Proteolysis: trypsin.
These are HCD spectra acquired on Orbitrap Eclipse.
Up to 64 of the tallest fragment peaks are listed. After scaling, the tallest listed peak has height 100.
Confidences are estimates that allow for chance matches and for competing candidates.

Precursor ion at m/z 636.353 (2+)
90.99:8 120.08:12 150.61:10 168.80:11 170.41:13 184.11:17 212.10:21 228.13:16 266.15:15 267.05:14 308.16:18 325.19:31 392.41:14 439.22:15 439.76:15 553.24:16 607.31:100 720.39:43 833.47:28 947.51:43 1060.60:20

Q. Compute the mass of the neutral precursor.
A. 1270.691 Da; that is (m/z − 1.00728) times 2.

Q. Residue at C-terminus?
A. Lysine [K].

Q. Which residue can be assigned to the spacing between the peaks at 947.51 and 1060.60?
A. A difference of 113.09 is observed; it matches leucine or isoleucine (L/I), residue mass 113.08.

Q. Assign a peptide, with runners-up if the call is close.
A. {"NPLNILPSFEK": "99%"}

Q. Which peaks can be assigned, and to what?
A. 607.31 y5, 947.51 y8, 720.39 y6, 325.19 b3, 833.47 y7, 212.10 b2, 1060.60 y9, 308.16 b3-NH3, 184.11 a2, 228.13 int LN, 439.22 b4, 120.08 immonium F